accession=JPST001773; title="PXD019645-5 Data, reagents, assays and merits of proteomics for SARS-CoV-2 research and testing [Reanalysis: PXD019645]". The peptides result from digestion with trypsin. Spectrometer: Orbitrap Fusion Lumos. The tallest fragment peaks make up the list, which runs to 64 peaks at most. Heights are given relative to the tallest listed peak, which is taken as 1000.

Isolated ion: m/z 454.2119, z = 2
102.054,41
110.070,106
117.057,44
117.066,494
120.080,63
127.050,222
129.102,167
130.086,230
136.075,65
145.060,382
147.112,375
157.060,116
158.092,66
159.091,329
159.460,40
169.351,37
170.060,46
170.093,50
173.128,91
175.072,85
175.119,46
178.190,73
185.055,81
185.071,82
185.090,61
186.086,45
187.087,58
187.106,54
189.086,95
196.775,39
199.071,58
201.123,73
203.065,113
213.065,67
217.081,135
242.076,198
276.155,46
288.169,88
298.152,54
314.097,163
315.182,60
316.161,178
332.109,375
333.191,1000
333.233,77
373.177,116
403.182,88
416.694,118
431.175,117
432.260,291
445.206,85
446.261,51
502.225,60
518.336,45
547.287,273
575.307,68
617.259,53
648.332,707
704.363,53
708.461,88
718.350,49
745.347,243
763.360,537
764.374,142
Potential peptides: {"GSDTDVWK": "confident"}
Modifications: none | Chemical formula: C39H58N10O15 | Error: +1.0 ppm | Intensity explained: 76% | Backbone bonds with an ion: 6 of 7 | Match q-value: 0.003 | Neutral mass: 906.409 Da
Assignments: y2+ (333.191) | y5+ (648.332) | y6+ (763.360) | a2+ (117.066) | b2+ (145.060) | int(DTD) (332.109) | y1+ (147.112) | imm W (159.091) | y3+ (432.260) | y4+ (547.287) | y6-H2O+ (745.347) | y1-NH3+ (130.086) | b2-H2O+ (127.050) | b3-H2O+ (242.076) | y2-NH3+ (316.161) | y1-H2O+ (129.102) | int(DTD-H2O) (314.097) | int(DT) (217.081) | y7-H2O++ (416.694) | int(DTDV) (431.175) | y6-H2O++ (373.177) | int(SD) (203.065) | int(DT-CO) (189.086) | int(SD-CO) (175.072) | prec-H2O++ (445.206) | int(SD-H2O) (185.055) | int(TDVW) (502.225) | y2-H2O+ (315.182) | int(DT-H2O) (199.071)